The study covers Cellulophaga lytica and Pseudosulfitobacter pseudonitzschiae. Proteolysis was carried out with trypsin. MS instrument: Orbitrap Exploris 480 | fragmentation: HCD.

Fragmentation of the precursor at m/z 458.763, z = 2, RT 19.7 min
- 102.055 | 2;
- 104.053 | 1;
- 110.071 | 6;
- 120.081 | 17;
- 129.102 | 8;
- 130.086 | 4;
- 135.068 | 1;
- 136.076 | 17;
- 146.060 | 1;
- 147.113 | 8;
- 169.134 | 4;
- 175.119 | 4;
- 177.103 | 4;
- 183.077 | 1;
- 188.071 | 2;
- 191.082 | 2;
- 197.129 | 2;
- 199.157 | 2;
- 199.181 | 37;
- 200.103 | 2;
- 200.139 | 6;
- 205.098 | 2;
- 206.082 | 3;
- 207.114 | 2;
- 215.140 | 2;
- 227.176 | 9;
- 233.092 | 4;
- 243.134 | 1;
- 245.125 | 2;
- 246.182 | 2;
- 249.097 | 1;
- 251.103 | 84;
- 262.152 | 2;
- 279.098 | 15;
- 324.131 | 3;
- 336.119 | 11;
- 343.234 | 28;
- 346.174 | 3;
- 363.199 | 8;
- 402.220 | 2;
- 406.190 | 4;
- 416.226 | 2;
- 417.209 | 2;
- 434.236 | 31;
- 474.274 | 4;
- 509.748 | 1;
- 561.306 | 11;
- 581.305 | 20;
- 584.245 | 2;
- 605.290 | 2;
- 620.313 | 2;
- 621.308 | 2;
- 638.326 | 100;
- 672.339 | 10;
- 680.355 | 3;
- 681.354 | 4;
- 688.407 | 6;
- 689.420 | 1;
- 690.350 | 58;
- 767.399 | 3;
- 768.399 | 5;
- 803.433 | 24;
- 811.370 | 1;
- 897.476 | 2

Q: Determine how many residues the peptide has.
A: A total of 8 residues.

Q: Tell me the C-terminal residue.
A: It is lysine (K).

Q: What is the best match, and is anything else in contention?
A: IIESMPVK, 0.99

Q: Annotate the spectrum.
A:
y1: 147.113
y2: 246.182
y3: 343.234
y4: 474.274
y5: 561.306
y6: 690.350
y7: 803.433
y7++: 402.220
b2: 227.176
y1-H2O: 129.102
y1-NH3: 130.086
y6-H2O: 672.339
a2: 199.181
imm. E: 102.055
imm. M: 104.053
Probable co-eluting peptide: DYGFATSR (2+), giving y1 175.119, y2 262.152, b2 279.098, b3 336.119, y3 363.199, y4 434.236, y5 581.305, y6 638.326